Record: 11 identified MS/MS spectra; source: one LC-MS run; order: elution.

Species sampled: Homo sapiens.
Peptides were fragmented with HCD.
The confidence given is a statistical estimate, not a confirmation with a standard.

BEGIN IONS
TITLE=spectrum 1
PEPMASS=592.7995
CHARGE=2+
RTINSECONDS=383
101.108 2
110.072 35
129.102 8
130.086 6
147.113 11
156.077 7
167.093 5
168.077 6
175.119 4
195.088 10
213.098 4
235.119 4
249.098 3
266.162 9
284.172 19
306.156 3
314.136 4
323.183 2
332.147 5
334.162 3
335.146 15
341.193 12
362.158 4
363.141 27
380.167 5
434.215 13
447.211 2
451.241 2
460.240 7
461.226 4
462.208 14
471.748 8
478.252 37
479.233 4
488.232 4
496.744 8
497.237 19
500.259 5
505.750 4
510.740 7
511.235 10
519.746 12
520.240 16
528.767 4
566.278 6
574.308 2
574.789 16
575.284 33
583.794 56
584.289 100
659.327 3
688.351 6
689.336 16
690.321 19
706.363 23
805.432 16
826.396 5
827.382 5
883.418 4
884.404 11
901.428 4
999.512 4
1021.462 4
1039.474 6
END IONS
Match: QGGHVLDHGHK
How sure: 99%
Source protein: Kininogen-1 (KNG1, P01042); Location: 486-496; Stretches of unproven order: L6-D7
Assignments: 101.108 [imm. K], 110.072 [imm. H], 129.102 [y1-H2O], 130.086 [y1-NH3], 147.113 [y1], 167.093 [internal GH-CO], 168.077 [b2-H2O], 195.088 [internal GH], 266.162 [y2-H2O], 284.172 [y2], 323.183 [y3-H2O], 332.147 [internal HGH], 341.193 [y3], 362.158 [b4-H2O], 363.141 [b4-NH3], 380.167 [b4], 451.241 [a5], 460.240 [y4-H2O], 461.226 [b5-H2O], 462.208 [b5-NH3], 471.748 [y8^2], 478.252 [y4], 479.233 [b5], 500.259 [y9^2], 510.740 [b10-H2O^2], 511.235 [b10-NH3^2], 519.746 [b10^2], 528.767 [y10^2], 574.308 [b6-H2O], 583.794 [p-H2O^2], 584.289 [p-NH3^2], 688.351 [y6-H2O], 689.336 [b7-H2O], 690.321 [b7-NH3], 706.363 [y6], 805.432 [y7], 826.396 [b8-H2O], 827.382 [b8-NH3], 883.418 [b9-H2O], 884.404 [b9-NH3], 901.428 [b9], 999.512 [y9], 1021.462 [b10-NH3]

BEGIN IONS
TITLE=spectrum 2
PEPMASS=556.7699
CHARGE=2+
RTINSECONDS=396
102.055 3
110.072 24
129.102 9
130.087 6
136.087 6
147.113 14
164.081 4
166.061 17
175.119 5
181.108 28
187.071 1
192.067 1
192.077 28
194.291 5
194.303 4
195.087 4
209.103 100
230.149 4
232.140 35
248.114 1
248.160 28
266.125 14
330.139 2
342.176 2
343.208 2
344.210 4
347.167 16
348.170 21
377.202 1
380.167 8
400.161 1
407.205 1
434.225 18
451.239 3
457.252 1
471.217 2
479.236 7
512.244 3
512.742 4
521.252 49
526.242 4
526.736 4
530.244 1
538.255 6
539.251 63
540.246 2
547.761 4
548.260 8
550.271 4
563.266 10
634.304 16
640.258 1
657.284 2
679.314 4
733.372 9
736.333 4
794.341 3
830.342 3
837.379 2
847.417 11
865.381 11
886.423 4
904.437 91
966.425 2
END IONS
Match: AHGNVAEGETK
How sure: 99%
Source protein: Hemopexin (HPX, P02790); Location: 31-41; Stretches of unproven order: none
Assignments: 102.055 [imm. E], 110.072 [imm. H], 129.102 [y1-H2O], 130.087 [y1-NH3], 147.113 [y1], 181.108 [a2], 187.071 [internal EG], 195.087 [internal HG], 209.103 [b2], 230.149 [y2-H2O], 248.114 [b3-H2O], 248.160 [y2], 266.125 [b3], 342.176 [internal GNVA], 377.202 [y3], 380.167 [b4], 434.225 [y4], 451.239 [a5], 479.236 [b5], 512.244 [y10-H2O^2], 512.742 [y10-NH3^2], 521.252 [y10^2], 547.761 [p-H2O^2], 548.260 [p-NH3^2], 550.271 [b6], 563.266 [y5], 634.304 [y6], 679.314 [b7], 733.372 [y7], 736.333 [b8], 837.379 [a9], 847.417 [y8], 865.381 [b9], 886.423 [y9-H2O], 904.437 [y9], 966.425 [b10]

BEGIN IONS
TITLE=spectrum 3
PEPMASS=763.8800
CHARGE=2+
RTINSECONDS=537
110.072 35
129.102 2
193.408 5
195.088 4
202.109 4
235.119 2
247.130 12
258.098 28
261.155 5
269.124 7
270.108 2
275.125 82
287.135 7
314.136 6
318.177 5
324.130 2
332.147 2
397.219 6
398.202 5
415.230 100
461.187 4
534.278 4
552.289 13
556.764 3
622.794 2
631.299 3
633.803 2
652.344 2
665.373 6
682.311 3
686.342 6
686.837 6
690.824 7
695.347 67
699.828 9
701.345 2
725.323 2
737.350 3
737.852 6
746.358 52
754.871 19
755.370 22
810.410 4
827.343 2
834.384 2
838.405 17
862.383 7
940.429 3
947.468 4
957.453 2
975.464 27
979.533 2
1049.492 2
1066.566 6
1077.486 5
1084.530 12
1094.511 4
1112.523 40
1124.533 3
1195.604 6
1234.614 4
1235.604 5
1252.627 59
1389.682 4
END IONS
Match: HHGESSQVLHPGNK
How sure: 99%
Source protein: Alpha-1B-glycoprotein (A1BG, P04217); Location: 214-227; Stretches of unproven order: S6-V8
Assignments: 110.072 [imm. H], 129.102 [y1-H2O], 195.088 [internal HG], 235.119 [internal HP], 247.130 [a2], 261.155 [y2], 269.124 [internal PGN], 275.125 [b2], 314.136 [b3-H2O], 318.177 [y3], 324.130 [internal HGE], 332.147 [b3], 397.219 [y4-H2O], 398.202 [y4-NH3], 415.230 [y4], 461.187 [b4], 552.289 [y5], 556.764 [b10^2], 633.803 [b12^2], 665.373 [y6], 682.311 [b13-NH3^2], 686.342 [y13-H2O^2], 686.837 [y13-NH3^2], 690.824 [b13^2], 695.347 [y13^2], 754.871 [p-H2O^2], 755.370 [p-NH3^2], 834.384 [a8], 862.383 [b8], 947.468 [a9], 957.453 [b9-H2O], 975.464 [b9], 979.533 [y9], 1066.566 [y10], 1084.530 [a10], 1094.511 [b10-H2O], 1112.523 [b10], 1195.604 [y11], 1234.614 [y12-H2O], 1235.604 [y12-NH3], 1252.627 [y12], 1389.682 [y13]

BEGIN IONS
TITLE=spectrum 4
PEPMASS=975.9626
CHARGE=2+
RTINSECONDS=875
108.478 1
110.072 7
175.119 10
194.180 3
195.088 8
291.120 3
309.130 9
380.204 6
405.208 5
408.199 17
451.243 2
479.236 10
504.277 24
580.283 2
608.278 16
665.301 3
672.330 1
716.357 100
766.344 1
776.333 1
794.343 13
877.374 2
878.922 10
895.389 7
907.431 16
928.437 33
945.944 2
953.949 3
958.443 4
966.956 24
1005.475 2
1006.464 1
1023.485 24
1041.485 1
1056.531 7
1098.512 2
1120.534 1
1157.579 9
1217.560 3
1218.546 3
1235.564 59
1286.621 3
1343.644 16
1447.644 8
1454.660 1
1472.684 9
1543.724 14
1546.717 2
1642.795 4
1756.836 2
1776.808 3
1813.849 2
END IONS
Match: HGNVAEGETKPDPDVTER
How sure: 99%
Source protein: Hemopexin (HPX, P02790); Location: 32-49; Stretches of unproven order: P13-D14, T16-E17
Assignments: 110.072 [imm. H], 175.119 [y1], 195.088 [b2], 291.120 [b3-H2O], 309.130 [b3], 380.204 [a4], 405.208 [y3], 408.199 [b4], 451.243 [a5], 479.236 [b5], 504.277 [y4], 580.283 [a6], 608.278 [b6], 665.301 [b7], 672.330 [y12^2], 716.357 [y6], 766.344 [a8], 776.333 [b8-H2O], 794.343 [b8], 877.374 [b9-H2O], 878.922 [y16^2], 895.389 [b9], 907.431 [y17^2], 928.437 [y8], 966.956 [p-H2O^2], 1005.475 [b10-H2O], 1006.464 [b10-NH3], 1023.485 [b10], 1056.531 [y9], 1120.534 [b11], 1157.579 [y10], 1217.560 [b12-H2O], 1218.546 [b12-NH3], 1235.564 [b12], 1286.621 [y11], 1343.644 [y12], 1447.644 [b14], 1472.684 [y13], 1543.724 [y14], 1546.717 [b15], 1642.795 [y15], 1756.836 [y16], 1776.808 [b17], 1813.849 [y17]

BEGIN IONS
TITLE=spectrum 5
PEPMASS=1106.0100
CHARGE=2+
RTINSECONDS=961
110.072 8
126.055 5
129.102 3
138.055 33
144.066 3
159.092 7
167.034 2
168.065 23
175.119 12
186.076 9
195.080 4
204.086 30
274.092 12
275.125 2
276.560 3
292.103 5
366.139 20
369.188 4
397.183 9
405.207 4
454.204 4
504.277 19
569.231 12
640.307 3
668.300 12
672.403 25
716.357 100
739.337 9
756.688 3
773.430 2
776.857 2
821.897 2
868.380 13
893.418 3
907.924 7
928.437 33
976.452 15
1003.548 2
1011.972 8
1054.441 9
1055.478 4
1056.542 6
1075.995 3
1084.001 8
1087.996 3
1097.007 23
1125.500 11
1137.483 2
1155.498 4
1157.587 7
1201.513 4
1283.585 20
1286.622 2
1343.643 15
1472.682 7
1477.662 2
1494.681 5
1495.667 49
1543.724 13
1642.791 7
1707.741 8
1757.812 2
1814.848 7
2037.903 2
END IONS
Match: TSAHGN[+0.9840]VAEGETKPDPDVTER
How sure: 99%
Source protein: Hemopexin (HPX, P02790); Location: 29-49; Stretches of unproven order: P14-D15, P16-D17, T19-E20
Assignments: 110.072 [imm. H], 175.119 [y1], 369.188 [a4], 397.183 [b4], 405.207 [y3], 454.204 [b5], 504.277 [y4], 569.231 [b6], 640.307 [a7], 668.300 [b7], 716.357 [y6], 739.337 [b8], 821.897 [y15^2], 868.380 [b9], 907.924 [y17^2], 928.437 [y8], 976.452 [y18^2], 1011.972 [y19^2], 1054.441 [b11], 1055.478 [y20^2], 1097.007 [p-H2O^2], 1137.483 [b12-H2O], 1155.498 [b12], 1157.587 [y10], 1283.585 [b13], 1286.622 [y11], 1343.643 [y12], 1472.682 [y13], 1477.662 [b15-H2O], 1495.667 [b15], 1543.724 [y14], 1642.791 [y15], 1707.741 [b17], 1757.812 [y16], 1814.848 [y17]

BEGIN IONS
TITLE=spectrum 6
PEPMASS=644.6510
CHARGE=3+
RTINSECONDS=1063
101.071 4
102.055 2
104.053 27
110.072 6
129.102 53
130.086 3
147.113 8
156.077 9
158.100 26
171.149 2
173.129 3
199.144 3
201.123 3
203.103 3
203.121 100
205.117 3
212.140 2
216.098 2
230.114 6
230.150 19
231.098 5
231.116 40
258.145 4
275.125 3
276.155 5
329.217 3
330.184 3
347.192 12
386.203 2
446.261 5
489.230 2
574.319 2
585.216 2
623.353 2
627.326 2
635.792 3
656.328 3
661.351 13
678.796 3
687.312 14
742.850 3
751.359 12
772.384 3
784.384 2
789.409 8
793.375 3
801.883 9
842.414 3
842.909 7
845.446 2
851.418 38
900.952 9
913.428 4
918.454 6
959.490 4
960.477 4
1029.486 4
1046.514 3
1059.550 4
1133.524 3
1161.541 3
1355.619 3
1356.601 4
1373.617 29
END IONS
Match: MVVTKPDDQEQSQVAEK
How sure: 99%
Source protein: Inter-alpha-trypsin inhibitor heavy chain H4 (ITIH4, Q14624); Location: 591-607; Stretches of unproven order: P6-D7
Assignments: 101.071 [imm. Q], 102.055 [imm. E], 104.053 [imm. M], 129.102 [y1-H2O], 130.086 [y1-NH3], 147.113 [y1], 171.149 [internal VV-CO], 173.129 [internal VT-CO], 199.144 [internal VV], 201.123 [internal VT], 203.121 [a2], 212.140 [internal TK-H2O], 216.098 [internal QS], 230.150 [internal TK], 231.116 [b2], 258.145 [y2-H2O], 276.155 [y2], 329.217 [internal VTK], 330.184 [b3], 347.192 [y3], 386.203 [b7^2], 446.261 [y4], 574.319 [y5], 585.216 [internal PDDQE], 661.351 [y6], 678.796 [y12-NH3^2], 687.312 [y12^2], 742.850 [y13-NH3^2], 751.359 [y13^2], 772.384 [y7-NH3], 789.409 [y7], 793.375 [b14^2], 801.883 [y14^2], 842.414 [y15-H2O^2], 842.909 [y15-NH3^2], 851.418 [y15^2], 900.952 [y16^2], 918.454 [y8], 1029.486 [y9-NH3], 1046.514 [y9], 1161.541 [y10], 1356.601 [y12-NH3], 1373.617 [y12]

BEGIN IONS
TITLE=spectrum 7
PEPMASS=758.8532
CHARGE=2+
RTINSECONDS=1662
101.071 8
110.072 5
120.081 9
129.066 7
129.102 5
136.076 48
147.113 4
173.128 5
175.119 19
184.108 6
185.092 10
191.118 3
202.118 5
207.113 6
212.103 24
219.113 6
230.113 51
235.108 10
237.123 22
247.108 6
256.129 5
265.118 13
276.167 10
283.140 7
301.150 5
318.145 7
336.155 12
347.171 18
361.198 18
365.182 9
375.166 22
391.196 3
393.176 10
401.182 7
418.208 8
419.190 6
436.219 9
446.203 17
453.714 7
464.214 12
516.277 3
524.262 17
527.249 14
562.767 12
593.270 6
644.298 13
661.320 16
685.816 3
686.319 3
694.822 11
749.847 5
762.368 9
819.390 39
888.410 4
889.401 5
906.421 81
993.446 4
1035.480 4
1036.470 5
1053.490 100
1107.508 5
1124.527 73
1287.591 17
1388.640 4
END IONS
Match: GATYAFSGTHYWR
How sure: 99%
Source protein: Hemopexin (HPX, P02790); Location: 272-284; Stretches of unproven order: G1-A2
Assignments: 101.071 [a2], 110.072 [imm. H], 120.081 [imm. F], 129.066 [b2], 136.076 [imm. Y], 175.119 [y1], 191.118 [internal AF-CO], 202.118 [a3], 207.113 [internal YA-CO], 212.103 [b3-H2O], 219.113 [internal AF], 230.113 [b3], 235.108 [internal YA], 237.123 [internal TY-CO], 247.108 [internal TY-H2O], 265.118 [internal TY], 318.145 [internal ATY-H2O], 336.155 [internal ATY], 361.198 [y2], 365.182 [a4], 375.166 [b4-H2O], 393.176 [b4], 436.219 [a5], 446.203 [b5-H2O], 453.714 [y7^2], 464.214 [b5], 524.262 [y3], 527.249 [y8^2], 562.767 [y9^2], 593.270 [b6-H2O], 644.298 [y10^2], 661.320 [y4], 685.816 [y11-H2O^2], 686.319 [y11-H2O^2 isotope], 694.822 [y11^2], 749.847 [p-H2O^2], 762.368 [y5], 819.390 [y6], 888.410 [y7-H2O], 889.401 [y7-NH3], 906.421 [y7], 993.446 [b10], 1035.480 [y8-H2O], 1036.470 [y8-NH3], 1053.490 [y8], 1107.508 [y9-NH3], 1124.527 [y9], 1287.591 [y10], 1388.640 [y11]

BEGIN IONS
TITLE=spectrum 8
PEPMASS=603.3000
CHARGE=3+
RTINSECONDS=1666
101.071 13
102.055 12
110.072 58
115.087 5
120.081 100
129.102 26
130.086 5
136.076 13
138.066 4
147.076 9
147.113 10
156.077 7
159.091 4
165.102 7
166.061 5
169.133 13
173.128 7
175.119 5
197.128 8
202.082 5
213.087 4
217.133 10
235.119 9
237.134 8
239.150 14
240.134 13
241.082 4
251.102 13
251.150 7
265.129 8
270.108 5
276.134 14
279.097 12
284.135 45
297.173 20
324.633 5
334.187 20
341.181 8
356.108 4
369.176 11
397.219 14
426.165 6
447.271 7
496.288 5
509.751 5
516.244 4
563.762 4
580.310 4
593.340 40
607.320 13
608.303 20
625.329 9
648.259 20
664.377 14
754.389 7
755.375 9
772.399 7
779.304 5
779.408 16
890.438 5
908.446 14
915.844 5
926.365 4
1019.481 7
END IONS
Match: QKPDGVFQEDAPVIHQ
How sure: 90%
Source protein: Complement C3 (C3, P01024); Location: 1112-1127; Stretches of unproven order: Q1-V6
Assignments: 101.071 [a1], 102.055 [imm. E], 110.072 [imm. H], 120.081 [b2-H2O^2], 147.076 [y1], 169.133 [internal PV-CO], 197.128 [internal PV], 213.087 [internal PD], 239.150 [b2-H2O], 240.134 [b2-NH3], 251.150 [internal IH], 270.108 [internal PDG], 276.134 [internal FQ], 284.135 [y2], 297.173 [y5^2], 341.181 [internal KPD], 369.176 [internal PDGV], 397.219 [y3], 447.271 [internal PVIH], 496.288 [y4], 509.751 [y9-H2O^2], 516.244 [internal PDGVF], 563.762 [b10-H2O^2], 593.340 [y5], 607.320 [b6-H2O], 608.303 [b6-NH3], 625.329 [b6], 664.377 [y6], 754.389 [b7-H2O], 755.375 [b7-NH3], 772.399 [b7], 779.408 [y7], 890.438 [y8-H2O], 908.446 [y8], 1019.481 [y9-NH3]

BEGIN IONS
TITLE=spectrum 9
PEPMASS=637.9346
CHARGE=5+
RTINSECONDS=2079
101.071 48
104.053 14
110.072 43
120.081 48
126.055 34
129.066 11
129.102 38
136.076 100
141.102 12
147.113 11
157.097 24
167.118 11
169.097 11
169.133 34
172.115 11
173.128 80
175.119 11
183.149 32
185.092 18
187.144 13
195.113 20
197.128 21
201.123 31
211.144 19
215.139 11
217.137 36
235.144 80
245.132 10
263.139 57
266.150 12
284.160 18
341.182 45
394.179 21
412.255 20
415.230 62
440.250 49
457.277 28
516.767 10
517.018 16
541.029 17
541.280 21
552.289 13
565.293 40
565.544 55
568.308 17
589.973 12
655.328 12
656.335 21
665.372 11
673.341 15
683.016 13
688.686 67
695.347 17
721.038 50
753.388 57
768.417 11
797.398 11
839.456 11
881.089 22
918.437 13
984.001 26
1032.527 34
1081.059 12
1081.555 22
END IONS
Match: TVTIEELAAPPPPVLMHHGESSQVLHPGNK
How sure: 90%
Source protein: Alpha-1B-glycoprotein (A1BG, P04217); Location: 198-227; Stretches of unproven order: T1-V2, T3-E6, L7-A9, P13-H17, H18-V24, P27-N29
Assignments: 101.071 [imm. Q], 104.053 [imm. M], 110.072 [imm. H], 129.102 [y1-H2O], 147.113 [y1], 173.128 [a2], 201.123 [b2], 266.150 [internal APP], 284.160 [b3-H2O], 415.230 [y4], 552.289 [y5], 655.328 [b6-H2O], 656.335 [y18^3], 665.372 [y6], 673.341 [b6], 688.686 [y19^3], 695.347 [y13^2], 721.038 [y20^3], 753.388 [y21^3], 768.417 [b7-H2O], 839.456 [b8-H2O], 984.001 [y18^2], 1032.527 [y19^2], 1081.059 [y20^2], 1081.555 [y20^2 isotope]

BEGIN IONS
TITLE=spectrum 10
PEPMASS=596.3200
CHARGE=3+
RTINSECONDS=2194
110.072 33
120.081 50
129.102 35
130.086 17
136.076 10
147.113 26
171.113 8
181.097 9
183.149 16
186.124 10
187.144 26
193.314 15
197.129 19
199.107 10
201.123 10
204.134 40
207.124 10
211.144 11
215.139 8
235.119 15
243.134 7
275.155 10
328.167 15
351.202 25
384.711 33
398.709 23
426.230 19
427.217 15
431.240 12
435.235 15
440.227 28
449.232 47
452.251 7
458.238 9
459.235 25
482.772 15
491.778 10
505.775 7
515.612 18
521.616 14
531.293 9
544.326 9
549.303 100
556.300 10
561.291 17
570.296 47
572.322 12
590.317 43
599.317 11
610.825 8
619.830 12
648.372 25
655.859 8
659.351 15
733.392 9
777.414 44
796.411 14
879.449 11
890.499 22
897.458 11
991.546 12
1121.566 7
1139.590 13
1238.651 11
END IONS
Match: [-17.0265]-QLPHISHTIEVPTFGK
How sure: 99%
Source protein: Apolipoprotein B-100 (APOB, P04114); Location: 2742-2757; Stretches of unproven order: Q1-L2
Assignments: 110.072 [imm. H], 120.081 [imm. F], 129.102 [y1-H2O], 130.086 [y1-NH3], 147.113 [y1], 171.113 [internal PT-CO], 181.097 [internal PT-H2O], 183.149 [internal LP-CO], 186.124 [y2-H2O], 187.144 [internal TI-CO], 197.129 [a2], 199.107 [internal PT], 201.123 [internal IS], 204.134 [y2], 207.124 [internal PH-CO], 211.144 [internal LP], 215.139 [internal TI], 235.119 [internal PH], 243.134 [internal IE], 275.155 [y5^2], 351.202 [y3], 398.709 [b7^2], 427.217 [internal EVPT], 431.240 [a4], 435.235 [internal PHIS], 440.227 [b8-H2O^2], 449.232 [b8^2], 452.251 [y4], 459.235 [b4], 505.775 [b9^2], 521.616 [y14^3], 531.293 [y5-H2O], 544.326 [a5], 549.303 [y5], 561.291 [b10-H2O^2], 570.296 [b10^2], 572.322 [b5], 590.317 [p-H2O^3], 599.317 [y11-H2O^2], 610.825 [b11-H2O^2], 619.830 [b11^2], 648.372 [y6], 655.859 [y12-H2O^2], 659.351 [b6], 733.392 [y13^2], 777.414 [y7], 796.411 [b7], 879.449 [b8-H2O], 890.499 [y8], 897.458 [b8], 991.546 [y9], 1121.566 [b10-H2O], 1139.590 [b10], 1238.651 [b11]

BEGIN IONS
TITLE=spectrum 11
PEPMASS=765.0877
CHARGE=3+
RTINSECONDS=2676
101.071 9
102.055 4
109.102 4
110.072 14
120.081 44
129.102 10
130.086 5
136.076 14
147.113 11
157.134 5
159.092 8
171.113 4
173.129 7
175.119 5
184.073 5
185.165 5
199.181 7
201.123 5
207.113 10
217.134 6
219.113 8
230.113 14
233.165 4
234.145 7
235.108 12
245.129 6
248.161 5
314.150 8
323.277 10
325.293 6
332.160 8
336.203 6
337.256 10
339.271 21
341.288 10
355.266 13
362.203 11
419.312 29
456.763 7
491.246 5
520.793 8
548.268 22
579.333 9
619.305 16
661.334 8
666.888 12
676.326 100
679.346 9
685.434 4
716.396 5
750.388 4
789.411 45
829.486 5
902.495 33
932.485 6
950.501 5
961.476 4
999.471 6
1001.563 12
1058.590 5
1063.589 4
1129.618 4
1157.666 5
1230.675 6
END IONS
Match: FSPFSIASLLTQVLLGAGENTK
How sure: 99%
Source protein: Plasma protease C1 inhibitor (SERPING1, P05155); Location: 169-190; Stretches of unproven order: F1-S2, F4-I6, S8-L9
Assignments: 101.071 [imm. Q], 102.055 [imm. E], 120.081 [imm. F], 129.102 [y1-H2O], 130.086 [y1-NH3], 147.113 [y1], 171.113 [internal LG], 173.129 [internal SI-CO], 201.123 [internal SI], 207.113 [a2], 217.134 [internal PF-CO], 230.113 [internal TQ], 235.108 [b2], 245.129 [internal PF], 248.161 [y2], 314.150 [b3-H2O], 332.160 [b3], 362.203 [y3], 491.246 [y4], 548.268 [y5], 619.305 [y6], 661.334 [b6-H2O], 676.326 [y7], 679.346 [b6], 750.388 [b7], 789.411 [y8], 902.495 [y9], 932.485 [b9-H2O], 950.501 [b9], 1001.563 [y10], 1063.589 [b10], 1129.618 [y11], 1230.675 [y12]